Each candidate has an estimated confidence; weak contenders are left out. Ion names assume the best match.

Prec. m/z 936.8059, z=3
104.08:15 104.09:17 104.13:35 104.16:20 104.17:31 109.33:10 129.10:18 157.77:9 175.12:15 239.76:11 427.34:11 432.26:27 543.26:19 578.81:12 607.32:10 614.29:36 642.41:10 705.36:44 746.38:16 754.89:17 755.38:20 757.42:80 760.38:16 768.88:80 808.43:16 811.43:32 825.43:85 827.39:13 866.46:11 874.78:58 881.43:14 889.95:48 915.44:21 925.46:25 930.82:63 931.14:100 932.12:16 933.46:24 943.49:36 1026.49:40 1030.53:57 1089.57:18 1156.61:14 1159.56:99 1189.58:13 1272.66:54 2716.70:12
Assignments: 175.12 is y1 +R, 432.26 is y4 +GTV, 757.42 is y7 +PVE, 943.49 is y9 +GE, 1030.53 is y10 +S, 1159.56 is y11 +E, 1272.66 is y12 +L, 705.36 is y13²⁺ +H, 543.26 is b5, 614.29 is b6 +A, 915.44 is b8 +W[Oxidation]V, 1156.61 is b10 +KL, 578.81 is b10²⁺, 768.88 is b13²⁺ +NEH, 825.43 is b14²⁺ +L, 889.95 is b15²⁺ +E, 933.46 is b16²⁺ +S, 1026.49 is b18²⁺ +GE, 925.46 is y9-H2O, 1089.57 is y19-NH3²⁺, 760.38 is b13-NH3²⁺, 881.43 is b15-NH3²⁺, 930.82 is p-H2O³⁺, 931.14 is p-NH3³⁺
Proposed peptide: ADAERAW[Oxidation]VKLNEHLESGEPVEGTVR (75%) or something unlisted (25%)

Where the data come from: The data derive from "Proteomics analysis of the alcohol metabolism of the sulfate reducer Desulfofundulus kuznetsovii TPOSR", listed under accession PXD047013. The sample was obtained from Desulfofundulus sp. TPOSR. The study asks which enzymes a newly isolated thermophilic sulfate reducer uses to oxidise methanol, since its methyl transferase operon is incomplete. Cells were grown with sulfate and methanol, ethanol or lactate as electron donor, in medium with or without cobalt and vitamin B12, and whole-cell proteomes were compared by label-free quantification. Sample conditions: strain: TPOSR (DSM 110707); genome: GCF_011393055.1; material: cells; treatment: lactate (20 mM) as electron donor; time: mid-exponential phase. Proteins were cut into peptides with trypsin. Precursors were fragmented using HCD; instrument: Orbitrap Exploris 480.